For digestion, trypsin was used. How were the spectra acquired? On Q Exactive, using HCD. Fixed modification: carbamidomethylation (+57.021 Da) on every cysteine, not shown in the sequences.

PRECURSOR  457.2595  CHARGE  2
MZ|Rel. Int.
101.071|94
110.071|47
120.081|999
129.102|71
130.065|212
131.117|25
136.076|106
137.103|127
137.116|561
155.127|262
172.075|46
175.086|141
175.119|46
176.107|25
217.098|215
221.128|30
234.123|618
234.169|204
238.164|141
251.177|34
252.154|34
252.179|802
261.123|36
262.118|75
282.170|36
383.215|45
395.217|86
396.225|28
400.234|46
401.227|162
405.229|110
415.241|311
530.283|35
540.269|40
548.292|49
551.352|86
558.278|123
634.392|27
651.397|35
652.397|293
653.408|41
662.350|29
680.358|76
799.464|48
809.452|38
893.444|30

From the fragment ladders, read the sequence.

The 2+ precursor ion, m/z 457.2595, has neutral mass 912.504 Da.

y series read C-terminus first; origin at water plus a proton (19.018):
y1 155.127: +136.109 = K(+8.01)
y2 252.179: +97.052 = P
y3 415.241: +163.062 = Y
y4 551.352: +136.111 = K(+8.01)
y5 652.397: +101.045 = T
y6 799.464: +147.067 = F
The whole peptide (MH+) lies 114.05 above the last y ion, matching N

The peptide matched here is NFTK[+8.0142]YPK[+8.0142]; its mass is calculated as 912.504 Da.

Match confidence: very high, 99%
Marked peaks: imm. F (120.08), y2 (252.18), a2 (234.12), y1-H2O (137.12), y3 (415.24), y5 (652.40), y1 (155.13), y2-H2O (234.17), int(TK[+8.0142]Y) (401.23), int(TK[+8.0142]) (238.16), imm. Y (136.08), y4 (551.35), b2 (262.12), int(FTK[+8.0142]Y) (548.29), y6 (799.46), y6++ (400.23), int(TK[+8.0142]Y-H2O) (383.22), int(YP) (261.12), y5-H2O (634.39)